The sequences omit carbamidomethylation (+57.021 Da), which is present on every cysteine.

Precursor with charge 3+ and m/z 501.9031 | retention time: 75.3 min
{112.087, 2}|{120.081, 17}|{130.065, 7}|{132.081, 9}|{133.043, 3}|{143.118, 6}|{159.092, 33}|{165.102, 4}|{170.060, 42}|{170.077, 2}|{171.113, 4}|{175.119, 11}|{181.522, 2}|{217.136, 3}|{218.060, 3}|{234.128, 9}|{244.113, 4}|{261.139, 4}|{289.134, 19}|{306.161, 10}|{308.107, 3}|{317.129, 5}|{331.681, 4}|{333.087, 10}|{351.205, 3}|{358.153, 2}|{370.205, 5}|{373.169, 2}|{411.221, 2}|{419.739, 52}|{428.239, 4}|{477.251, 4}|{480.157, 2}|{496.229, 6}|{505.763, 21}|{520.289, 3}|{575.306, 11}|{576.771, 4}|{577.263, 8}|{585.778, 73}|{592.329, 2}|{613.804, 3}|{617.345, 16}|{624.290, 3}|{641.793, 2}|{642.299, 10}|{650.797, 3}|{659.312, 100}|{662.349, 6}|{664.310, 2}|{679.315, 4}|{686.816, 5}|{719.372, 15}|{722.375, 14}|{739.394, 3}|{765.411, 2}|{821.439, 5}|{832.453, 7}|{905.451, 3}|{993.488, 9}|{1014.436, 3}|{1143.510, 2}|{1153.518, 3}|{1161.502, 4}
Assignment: WFCGDVFFNRR
Assignment confidence: firm
PTMs: only the fixed ones
Elemental formula: C70H94N20O16S
Intensity explained: 65%
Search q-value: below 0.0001
Precursor neutral mass: 1502.687 Da
Residues the ladder does not order: F8-R10
Assigned peaks: 175.119: y1, 592.329: y4, 739.394: y5, 370.205: y5^2, 419.739: y6^2, 477.251: y7^2, 505.763: y8^2, 585.778: y9^2, 659.312: y10^2, 428.239: y3-NH3, 575.306: y4-NH3, 722.375: y5-NH3, 821.439: y6-NH3, 411.221: y6-NH3^2, 993.488: y8-NH3, 1153.518: y9-NH3, 576.771: y9-H2O^2, 577.263: y9-NH3^2, 650.797: y10-NH3^2, 306.161: a2, 496.229: prec-NH3^3, 218.060: int CG, 308.107: int FC, 333.087: int CGD, 480.157: int FCGD, 112.087: imm. R-NH3, 120.081: imm. F, 133.043: imm. C(cam), 159.092: imm. W
Probable co-eluting peptide: GLLGPDVFGK, 2+, precursor 501.79. Ions: 171.113: b2, 351.205: y3, 662.349: y6, 719.372: y7, 832.453: y8

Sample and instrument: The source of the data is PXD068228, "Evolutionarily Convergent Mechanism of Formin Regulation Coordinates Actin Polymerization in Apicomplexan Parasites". The sample comes from Toxoplasma gondii ME49. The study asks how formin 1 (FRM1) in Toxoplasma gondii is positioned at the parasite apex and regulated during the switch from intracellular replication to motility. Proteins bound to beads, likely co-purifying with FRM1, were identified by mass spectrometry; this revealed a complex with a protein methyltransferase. Sample details: strain: ME49; extract: in-gel tryptic digest. Protease: trypsin. MS used: Orbitrap Eclipse.